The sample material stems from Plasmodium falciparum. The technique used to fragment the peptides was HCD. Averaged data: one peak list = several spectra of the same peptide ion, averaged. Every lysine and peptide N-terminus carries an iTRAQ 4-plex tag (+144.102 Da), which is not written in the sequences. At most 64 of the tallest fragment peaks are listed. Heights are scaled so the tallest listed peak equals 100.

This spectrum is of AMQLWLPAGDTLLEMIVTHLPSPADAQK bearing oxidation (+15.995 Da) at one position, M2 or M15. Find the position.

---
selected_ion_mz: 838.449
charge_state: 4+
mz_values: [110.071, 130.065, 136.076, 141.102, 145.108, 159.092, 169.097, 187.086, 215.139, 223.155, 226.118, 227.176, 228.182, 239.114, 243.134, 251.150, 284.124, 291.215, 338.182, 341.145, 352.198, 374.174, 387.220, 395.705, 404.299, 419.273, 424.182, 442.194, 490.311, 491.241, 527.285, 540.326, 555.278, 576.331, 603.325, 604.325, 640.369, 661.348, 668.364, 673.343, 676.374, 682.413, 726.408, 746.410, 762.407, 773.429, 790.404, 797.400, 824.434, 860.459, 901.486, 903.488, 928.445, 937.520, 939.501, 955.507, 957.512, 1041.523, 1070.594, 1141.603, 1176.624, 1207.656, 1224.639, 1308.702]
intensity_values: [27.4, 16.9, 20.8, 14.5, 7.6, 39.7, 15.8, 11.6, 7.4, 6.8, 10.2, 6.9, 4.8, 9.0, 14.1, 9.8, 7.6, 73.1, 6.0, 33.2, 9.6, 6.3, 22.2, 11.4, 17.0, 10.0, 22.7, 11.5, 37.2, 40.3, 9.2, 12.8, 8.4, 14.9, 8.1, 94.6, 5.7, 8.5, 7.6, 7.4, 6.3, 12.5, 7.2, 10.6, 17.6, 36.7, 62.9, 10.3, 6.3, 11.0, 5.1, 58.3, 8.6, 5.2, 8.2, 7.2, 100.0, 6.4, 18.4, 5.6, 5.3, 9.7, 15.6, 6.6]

Localization to M2 is in line with b3 at 491.241, b5 at 790.404 and b6 at 903.488; localization to M15 is not. The peptide is AM[+15.9949]QLWLPAGDTLLEMIVTHLPSPADAQK, with the modification on M2.

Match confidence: 99%
Identified fragments: immonium H = 110.071, internal PA-CO = 141.102, cleaved tag = 145.108, immonium W = 159.092, internal PA = 169.097, internal TL = 215.139, internal HL-CO = 223.155, internal PAG = 226.118, internal LL = 227.176, internal TH = 239.114, internal LE = 243.134, internal HL = 251.150, internal PAD = 284.124, y1 = 291.215, internal VTH = 338.182, internal PAGD = 341.145, internal THL = 352.198, internal LEM = 374.174, y6^2 = 387.220, y2 = 419.273, internal PAGDT = 442.194, y3 = 490.311, b3 = 491.241, y9-NH3^2 = 527.285, b4-CH4SO = 540.326, internal PAGDTL = 555.278, a4 = 576.331, b4 = 604.325, y5 = 676.374, b5-CH4SO = 726.408, a5 = 762.407, y6 = 773.429, b5 = 790.404, y7 = 860.459, b6 = 903.488, y8-H2O = 939.501, y8 = 957.512, y9 = 1070.594, y10 = 1207.656, y22^2 = 1224.639, y11 = 1308.702